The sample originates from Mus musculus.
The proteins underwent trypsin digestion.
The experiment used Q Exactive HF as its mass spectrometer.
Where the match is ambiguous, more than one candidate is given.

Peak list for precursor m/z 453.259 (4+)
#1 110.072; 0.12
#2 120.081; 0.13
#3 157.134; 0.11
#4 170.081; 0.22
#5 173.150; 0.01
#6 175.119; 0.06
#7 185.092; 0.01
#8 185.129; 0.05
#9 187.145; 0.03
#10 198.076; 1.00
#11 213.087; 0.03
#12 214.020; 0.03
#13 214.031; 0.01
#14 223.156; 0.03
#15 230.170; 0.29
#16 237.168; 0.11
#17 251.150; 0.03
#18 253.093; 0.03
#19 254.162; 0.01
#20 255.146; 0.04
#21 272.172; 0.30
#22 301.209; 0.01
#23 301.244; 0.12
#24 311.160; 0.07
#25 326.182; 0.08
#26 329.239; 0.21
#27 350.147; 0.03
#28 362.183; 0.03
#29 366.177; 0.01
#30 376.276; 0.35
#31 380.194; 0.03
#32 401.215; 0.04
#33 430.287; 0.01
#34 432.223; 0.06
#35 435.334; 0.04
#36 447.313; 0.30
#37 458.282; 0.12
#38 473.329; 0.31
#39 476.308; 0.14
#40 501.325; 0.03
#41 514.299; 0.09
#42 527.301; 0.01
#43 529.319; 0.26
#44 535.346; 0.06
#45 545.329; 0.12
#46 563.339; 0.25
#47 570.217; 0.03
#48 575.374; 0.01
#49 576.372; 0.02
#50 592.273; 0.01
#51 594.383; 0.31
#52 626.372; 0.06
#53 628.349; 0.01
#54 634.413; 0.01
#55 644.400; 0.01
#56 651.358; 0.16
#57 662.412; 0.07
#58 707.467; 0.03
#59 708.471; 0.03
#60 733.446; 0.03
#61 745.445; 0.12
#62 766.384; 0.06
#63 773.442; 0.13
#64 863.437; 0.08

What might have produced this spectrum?
[TMT6plex]-VFSVAITPDHLEPR
Posterior probability: 0.99
Other possibilities: -

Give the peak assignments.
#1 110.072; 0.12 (imm. H)
#2 120.081; 0.13 (imm. F)
#3 157.134; 0.11 (?)
#4 170.081; 0.22 (?)
#5 173.150; 0.01 (?)
#6 175.119; 0.06 (y1)
#7 185.092; 0.01 (?)
#8 185.129; 0.05 (?)
#9 187.145; 0.03 (?)
#10 198.076; 1.00 (?)
#11 213.087; 0.03 (?)
#12 214.020; 0.03 (?)
#13 214.031; 0.01 (?)
#14 223.156; 0.03 (?)
#15 230.170; 0.29 (tag ion)
#16 237.168; 0.11 (?)
#17 251.150; 0.03 (?)
#18 253.093; 0.03 (?)
#19 254.162; 0.01 (y2-H2O)
#20 255.146; 0.04 (y2-NH3)
#21 272.172; 0.30 (y2)
#22 301.209; 0.01 (?)
#23 301.244; 0.12 (a1)
#24 311.160; 0.07 (?)
#25 326.182; 0.08 (y5 2+)
#26 329.239; 0.21 (b1)
#27 350.147; 0.03 (PDH internal)
#28 362.183; 0.03 (HLE-H2O internal)
#29 366.177; 0.01 (DHL internal)
#30 376.276; 0.35 (?)
#31 380.194; 0.03 (HLE internal)
#32 401.215; 0.04 (y3)
#33 430.287; 0.01 (?)
#34 432.223; 0.06 (y7 2+)
#35 435.334; 0.04 (?)
#36 447.313; 0.30 (?)
#37 458.282; 0.12 (?)
#38 473.329; 0.31 (?)
#39 476.308; 0.14 (b2)
#40 501.325; 0.03 (?)
#41 514.299; 0.09 (y4)
#42 527.301; 0.01 (?)
#43 529.319; 0.26 (?)
#44 535.346; 0.06 (a3)
#45 545.329; 0.12 (b3-H2O)
#46 563.339; 0.25 (b3)
#47 570.217; 0.03 (?)
#48 575.374; 0.01 (?)
#49 576.372; 0.02 (?)
#50 592.273; 0.01 (PDHLE internal)
#51 594.383; 0.31 (?)
#52 626.372; 0.06 (?)
#53 628.349; 0.01 (?)
#54 634.413; 0.01 (a4)
#55 644.400; 0.01 (b4-H2O)
#56 651.358; 0.16 (y5)
#57 662.412; 0.07 (b4)
#58 707.467; 0.03 (?)
#59 708.471; 0.03 (?)
#60 733.446; 0.03 (b5)
#61 745.445; 0.12 (?)
#62 766.384; 0.06 (y6)
#63 773.442; 0.13 (?)
#64 863.437; 0.08 (y7)

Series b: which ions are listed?
b1, b2, b3, b4 and b5.

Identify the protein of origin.
Collagen alpha-1(VI) chain (Col6a1, Q04857), residues 185 to 198.

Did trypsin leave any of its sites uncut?
No missed cleavages.